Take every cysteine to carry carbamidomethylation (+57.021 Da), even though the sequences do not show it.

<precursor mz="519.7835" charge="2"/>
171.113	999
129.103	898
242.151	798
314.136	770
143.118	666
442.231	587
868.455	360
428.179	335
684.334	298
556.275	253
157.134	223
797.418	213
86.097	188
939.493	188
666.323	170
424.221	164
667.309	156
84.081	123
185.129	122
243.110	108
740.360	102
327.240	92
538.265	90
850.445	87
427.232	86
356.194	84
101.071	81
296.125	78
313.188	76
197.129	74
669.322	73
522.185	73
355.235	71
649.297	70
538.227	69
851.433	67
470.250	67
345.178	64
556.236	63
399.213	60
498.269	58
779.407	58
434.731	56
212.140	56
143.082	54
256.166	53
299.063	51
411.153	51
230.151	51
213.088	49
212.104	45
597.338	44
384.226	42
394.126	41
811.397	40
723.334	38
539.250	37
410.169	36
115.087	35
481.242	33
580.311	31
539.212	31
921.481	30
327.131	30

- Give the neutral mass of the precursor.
  1037.552 Da [(m/z − 1.00728) × 2].

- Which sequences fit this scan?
  VAAIKIT[Phospho]DK (99%)

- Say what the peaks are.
  - 171.113: b2
- 129.103: y1-H2O
- 242.151: b3
- 143.118: a2
- 868.455: y7
- 684.334: y5
- 157.134: internal AI-CO
- 797.418: y6
- 86.097: imm L/I
- 939.493: y8
- 666.323: y5-H2O
- 667.309: y5-NH3
- 84.081: imm K-NH3
- 185.129: internal AI
- 327.240: a4
- 850.445: y7-H2O
- 355.235: b4
- 538.227: y4-H2O
- 851.433: y7-NH3
- 470.250: y8++
- 345.178: y3-H3PO4
- 556.236: y4
- 399.213: y6++
- 779.407: y6-H2O
- 434.731: y7++
- 143.082: internal AA
- 256.166: internal AAI
- 115.087: internal AA-CO
- 539.212: y4-NH3
- 921.481: y8-H2O

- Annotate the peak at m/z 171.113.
  The peak at m/z 171.113 comes from b2, that is, the first 2 residues (VA), charge 1+.

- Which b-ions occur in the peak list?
  b2, b3 and b4.

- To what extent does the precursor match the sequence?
  By calculation the m/z is 519.7834, which means an error of +0.2 ppm.